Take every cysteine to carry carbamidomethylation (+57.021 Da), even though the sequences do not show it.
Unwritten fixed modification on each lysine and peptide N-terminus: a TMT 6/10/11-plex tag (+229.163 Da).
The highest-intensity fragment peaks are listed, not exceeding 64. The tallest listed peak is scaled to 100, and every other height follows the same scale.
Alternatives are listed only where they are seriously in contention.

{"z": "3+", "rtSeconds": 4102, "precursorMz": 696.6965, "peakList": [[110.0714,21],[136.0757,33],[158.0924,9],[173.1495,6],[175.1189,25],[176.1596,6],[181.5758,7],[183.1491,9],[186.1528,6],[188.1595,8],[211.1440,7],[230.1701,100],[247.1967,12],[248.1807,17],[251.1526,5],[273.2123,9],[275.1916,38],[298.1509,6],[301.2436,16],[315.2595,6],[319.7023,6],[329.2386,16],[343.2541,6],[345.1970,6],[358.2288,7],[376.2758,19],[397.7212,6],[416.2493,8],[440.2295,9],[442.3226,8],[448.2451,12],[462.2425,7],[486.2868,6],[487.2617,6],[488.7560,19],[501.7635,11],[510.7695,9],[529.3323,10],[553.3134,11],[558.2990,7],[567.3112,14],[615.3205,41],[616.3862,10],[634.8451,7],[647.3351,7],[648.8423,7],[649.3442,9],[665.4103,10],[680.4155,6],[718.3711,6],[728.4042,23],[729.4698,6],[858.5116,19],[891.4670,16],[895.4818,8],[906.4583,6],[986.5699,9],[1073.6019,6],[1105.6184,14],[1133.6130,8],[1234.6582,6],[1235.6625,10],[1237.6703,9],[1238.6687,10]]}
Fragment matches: 136.0757 = Y immonium, 158.0924 = y1-NH3, 175.1189 = y1, 181.5758 = y3-NH3++, 230.1701 = whole tag, 251.1526 = b2++, 345.1970 = b1, 462.2425 = b6++, 487.2617 = y5-CH4SO, 501.7635 = b7-H2O++, 510.7695 = b7++, 558.2990 = y6-CH4SO, 567.3112 = b8++, 615.3205 = y7-CH4SO, 647.3351 = b3-NH3, 648.8423 = b9++, 649.3442 = b9++ 13C, 718.3711 = b4-NH3, 728.4042 = y8-CH4SO, 891.4670 = y9-CH4SO, 906.4583 = b6-NH3, 1105.6184 = a8, 1133.6130 = b8
Interpretation: DRYASTPLYLGATAGM[+15.9949]R (high)
Calculated mass: 2087.0673 Da | Matched intensity: 47% | Cleavages seen: 7 of 16 | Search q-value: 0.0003 | Residues the ladder does not order: Y3-T6, L10-M16

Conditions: This one is from Mus musculus. Experimental condition: strain: C57BL/6J background; material: hippocampus; time: postnatal day 20; extract: total proteome (phospho-enrichment flow-through), high-pH reversed-phase fraction; tmt mix: 5 control and 5 Ndr1/2 double knockout hippocampi; fraction: high-pH fraction 4. Digestion enzyme: trypsin. Instrument: Orbitrap Eclipse, HCD.